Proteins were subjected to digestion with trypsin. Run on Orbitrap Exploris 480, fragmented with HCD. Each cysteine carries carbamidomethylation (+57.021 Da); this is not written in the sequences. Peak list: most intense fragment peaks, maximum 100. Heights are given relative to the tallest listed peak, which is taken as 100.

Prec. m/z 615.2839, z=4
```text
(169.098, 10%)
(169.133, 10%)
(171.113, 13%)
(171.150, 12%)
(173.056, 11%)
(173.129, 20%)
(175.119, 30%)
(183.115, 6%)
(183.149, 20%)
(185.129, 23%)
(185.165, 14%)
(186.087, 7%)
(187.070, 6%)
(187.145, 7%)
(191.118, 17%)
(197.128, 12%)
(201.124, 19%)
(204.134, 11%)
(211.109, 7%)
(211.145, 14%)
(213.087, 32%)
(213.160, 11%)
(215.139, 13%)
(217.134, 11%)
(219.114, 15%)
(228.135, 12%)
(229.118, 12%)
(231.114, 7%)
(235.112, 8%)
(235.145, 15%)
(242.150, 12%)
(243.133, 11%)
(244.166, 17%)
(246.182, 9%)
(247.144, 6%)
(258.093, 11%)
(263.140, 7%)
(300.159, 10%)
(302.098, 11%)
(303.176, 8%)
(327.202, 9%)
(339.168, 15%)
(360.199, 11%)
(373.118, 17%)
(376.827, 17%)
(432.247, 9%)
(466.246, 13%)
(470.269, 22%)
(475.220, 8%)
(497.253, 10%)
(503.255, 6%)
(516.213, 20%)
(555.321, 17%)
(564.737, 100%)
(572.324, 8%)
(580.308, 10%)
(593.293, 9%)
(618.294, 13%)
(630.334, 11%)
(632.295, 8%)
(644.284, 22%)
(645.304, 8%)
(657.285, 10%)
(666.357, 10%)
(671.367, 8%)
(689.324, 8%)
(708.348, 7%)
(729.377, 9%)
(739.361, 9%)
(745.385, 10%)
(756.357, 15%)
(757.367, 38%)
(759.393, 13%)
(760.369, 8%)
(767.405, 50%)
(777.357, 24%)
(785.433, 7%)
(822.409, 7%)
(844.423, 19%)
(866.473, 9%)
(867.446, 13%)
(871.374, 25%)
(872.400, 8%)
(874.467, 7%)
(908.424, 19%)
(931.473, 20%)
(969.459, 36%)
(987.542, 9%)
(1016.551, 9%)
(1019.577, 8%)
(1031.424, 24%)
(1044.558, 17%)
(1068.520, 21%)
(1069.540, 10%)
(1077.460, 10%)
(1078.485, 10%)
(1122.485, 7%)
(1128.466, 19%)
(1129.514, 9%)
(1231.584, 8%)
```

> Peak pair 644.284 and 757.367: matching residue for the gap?
A difference of 113.083 is observed; it matches leucine or isoleucine (L/I), residue mass 113.084.

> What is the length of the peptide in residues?
The peptide is 20 residues long.

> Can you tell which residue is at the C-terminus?
That is arginine (R).

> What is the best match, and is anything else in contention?
VEMHFLPDVYVPCDVCHGQR
Confidence: 99%

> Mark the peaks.
175.12 y1 | 201.12 a2 | 211.11 b2-H2O | 229.12 b2 | 303.18 y2 | 360.20 y3 | 373.12 internal-PCD | 376.83 y9+++ | 475.22 internal-PDVY | 497.25 y4 | 516.21 y8++ | 564.74 y9++ | 644.28 b5 | 657.29 y5 | 729.38 a6 | 739.36 b6-H2O | 756.36 y6 | 757.37 b6 | 871.37 y7 | 969.46 b8 | 1031.42 y8 | 1068.52 b9 | 1078.49 b18++ | 1128.47 y9 | 1231.58 b10

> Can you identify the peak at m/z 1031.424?
That peak, m/z 1031.424, is y8: the last 8 residues (CDVCHGQR), charge 1+.

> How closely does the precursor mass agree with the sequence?
Calc. m/z 615.2830, error +1.5 ppm.

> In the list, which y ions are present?
y1, y2, y3, y4, y5, y6, y7, y8 and y9.